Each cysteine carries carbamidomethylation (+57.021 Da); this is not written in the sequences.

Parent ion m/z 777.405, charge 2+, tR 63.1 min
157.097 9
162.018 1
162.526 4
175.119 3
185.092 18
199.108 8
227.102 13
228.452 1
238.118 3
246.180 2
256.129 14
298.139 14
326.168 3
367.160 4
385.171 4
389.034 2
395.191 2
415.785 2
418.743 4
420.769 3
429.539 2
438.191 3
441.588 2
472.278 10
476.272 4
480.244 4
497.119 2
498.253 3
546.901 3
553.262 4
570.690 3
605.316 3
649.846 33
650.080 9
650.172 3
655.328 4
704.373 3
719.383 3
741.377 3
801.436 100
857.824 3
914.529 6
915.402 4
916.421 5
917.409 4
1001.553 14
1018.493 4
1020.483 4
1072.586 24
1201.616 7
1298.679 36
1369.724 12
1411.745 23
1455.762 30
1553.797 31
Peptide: SPAPEASIPVETEVK
Assignment confidence: almost certain
Close rivals: none
Formula: C68H112N16O25
Monoisotopic mass: 1552.7985 Da
Matched intensity: 70%
Backbone bonds with an ion: 9 of 14
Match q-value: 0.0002
From protein: Band 4.1-like protein 2 isoform X1 (LOC113037695, A0A6P6ISL5)
Precursor neutral mass: 1552.795 Da
Residues the ladder does not order: S1-P2, P4-E5, P9-V10, T12-E13, V14-K15
Peak identities:
246.18 y2
476.27 y4
605.32 y5
801.44 y7
914.53 y8
1001.55 y9
1072.59 y10
1298.68 y12
649.85 y12²⁺
1369.72 y13
185.09 b2
256.13 b3
553.26 b6
238.12 b3-H2O
157.10 a2
1553.80 parent
199.11 internal PE-CO
227.10 internal PE
298.14 internal APE
326.17 internal PVE
385.17 internal PEAS
395.19 internal PAPE
498.25 internal PEASI
655.33 internal PVETEV

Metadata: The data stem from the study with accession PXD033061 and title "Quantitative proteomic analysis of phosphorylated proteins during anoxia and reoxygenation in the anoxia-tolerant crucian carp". The analysed material came from Carassius carassius. Experimental condition: material: brain; extract: phosphopeptides (TiO2 enrichment). The digesting enzyme was trypsin. Source instrument: Q Exactive.